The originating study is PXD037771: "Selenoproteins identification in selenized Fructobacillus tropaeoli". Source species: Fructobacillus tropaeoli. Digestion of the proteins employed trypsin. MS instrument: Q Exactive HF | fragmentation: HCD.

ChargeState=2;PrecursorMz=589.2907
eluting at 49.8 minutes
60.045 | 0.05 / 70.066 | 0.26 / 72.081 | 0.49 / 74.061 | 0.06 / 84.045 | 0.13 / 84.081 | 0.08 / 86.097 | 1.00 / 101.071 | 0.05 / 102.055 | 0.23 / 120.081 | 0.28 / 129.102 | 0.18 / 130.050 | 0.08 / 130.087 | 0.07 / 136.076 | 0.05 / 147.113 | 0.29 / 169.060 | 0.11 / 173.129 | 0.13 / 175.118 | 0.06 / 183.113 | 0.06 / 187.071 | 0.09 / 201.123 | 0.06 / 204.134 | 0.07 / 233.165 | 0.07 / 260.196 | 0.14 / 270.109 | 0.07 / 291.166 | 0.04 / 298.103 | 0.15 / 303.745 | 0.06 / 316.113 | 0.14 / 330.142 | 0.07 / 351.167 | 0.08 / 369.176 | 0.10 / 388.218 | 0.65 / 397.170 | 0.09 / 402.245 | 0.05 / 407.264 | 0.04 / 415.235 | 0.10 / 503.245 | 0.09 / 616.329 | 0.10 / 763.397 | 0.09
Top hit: EGEVFLDPSGK
Posterior probability: 0.99
Mods: none
Molecular formula: C52H80N12O19
Calculated monoisotopic mass: 1176.5663 Da
Cleavages seen: 9 of 10
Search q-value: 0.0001
Organism: Fructobacillus tropaeoli
Precursor neutral mass: 1176.567 Da
Annotated peaks:
60.045 | 0.05 (imm. S) / 70.066 | 0.26 (imm. P) / 72.081 | 0.49 (imm. V) / 74.061 | 0.06 (unassigned) / 84.045 | 0.13 (imm. E-H2O) / 84.081 | 0.08 (imm. K-NH3) / 86.097 | 1.00 (imm. L/I) / 101.071 | 0.05 (unassigned) / 102.055 | 0.23 (a1+) / 120.081 | 0.28 (imm. F) / 129.102 | 0.18 (y1-H2O+) / 130.050 | 0.08 (unassigned) / 130.087 | 0.07 (y1-NH3+) / 136.076 | 0.05 (unassigned) / 147.113 | 0.29 (y1+) / 169.060 | 0.11 (b2-H2O+) / 173.129 | 0.13 (unassigned) / 175.118 | 0.06 (unassigned) / 183.113 | 0.06 (unassigned) / 187.071 | 0.09 (b2+) / 201.123 | 0.06 (unassigned) / 204.134 | 0.07 (y2+) / 233.165 | 0.07 (unassigned) / 260.196 | 0.14 (unassigned) / 270.109 | 0.07 (unassigned) / 291.166 | 0.04 (y3+) / 298.103 | 0.15 (b3-H2O+) / 303.745 | 0.06 (unassigned) / 316.113 | 0.14 (b3+) / 330.142 | 0.07 (unassigned) / 351.167 | 0.08 (unassigned) / 369.176 | 0.10 (unassigned) / 388.218 | 0.65 (y4+) / 397.170 | 0.09 (b4-H2O+) / 402.245 | 0.05 (unassigned) / 407.264 | 0.04 (unassigned) / 415.235 | 0.10 (unassigned) / 503.245 | 0.09 (y5+) / 616.329 | 0.10 (y6+) / 763.397 | 0.09 (y7+)